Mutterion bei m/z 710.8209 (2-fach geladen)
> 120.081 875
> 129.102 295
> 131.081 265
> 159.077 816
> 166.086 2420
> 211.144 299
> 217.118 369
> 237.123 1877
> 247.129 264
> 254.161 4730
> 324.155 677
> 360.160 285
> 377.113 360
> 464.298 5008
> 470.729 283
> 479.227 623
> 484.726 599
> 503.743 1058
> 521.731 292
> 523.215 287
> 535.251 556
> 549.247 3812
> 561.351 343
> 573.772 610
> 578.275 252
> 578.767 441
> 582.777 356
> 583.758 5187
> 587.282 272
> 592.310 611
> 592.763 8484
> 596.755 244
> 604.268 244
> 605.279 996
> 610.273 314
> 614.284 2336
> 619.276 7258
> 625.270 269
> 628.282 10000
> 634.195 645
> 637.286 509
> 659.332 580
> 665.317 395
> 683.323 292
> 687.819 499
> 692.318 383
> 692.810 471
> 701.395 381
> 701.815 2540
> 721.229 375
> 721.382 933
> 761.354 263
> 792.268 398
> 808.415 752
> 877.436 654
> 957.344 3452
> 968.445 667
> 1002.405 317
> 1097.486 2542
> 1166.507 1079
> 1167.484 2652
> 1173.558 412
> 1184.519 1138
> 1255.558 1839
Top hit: PRPLPC[Carbamidomethyl]SC[Carbamidomethyl]ESAF (high, 99%)
PTMs: carbamidomethylation on C6 and carbamidomethylation on C8; Matched intensity: 81%; Order taken from the database: P1-R2, P3-L4
Ions assigned: immonium F (120.081), int(SA-CO) (131.081), int(SA) (159.077), y1 (166.086), int(PL) (211.144), y2 (237.123), b2 (254.161), y3 (324.155), int(SC[Carbamidomethyl]E) (377.113), b4 (464.298), b8++ (484.726), b9++ (549.247), b5 (561.351), b10-H2O++ (583.758), b10++ (592.763), b11-H2O++ (619.276), b11++ (628.282), int(PC[Carbamidomethyl]SC[Carbamidomethyl]E) (634.195), precursor-H2O++ (701.815), int(PC[Carbamidomethyl]SC[Carbamidomethyl]ES) (721.229), b6 (721.382), b7 (808.415), y8 (957.344), b8 (968.445), b9 (1097.486), b10-H2O (1166.507), y10 (1167.484), b10 (1184.519), b11 (1255.558)

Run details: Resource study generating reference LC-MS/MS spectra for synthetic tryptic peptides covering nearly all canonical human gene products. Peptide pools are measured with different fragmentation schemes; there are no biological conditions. Spectra were acquired by HCD fragmentation. These are synthetic peptides, not a digest.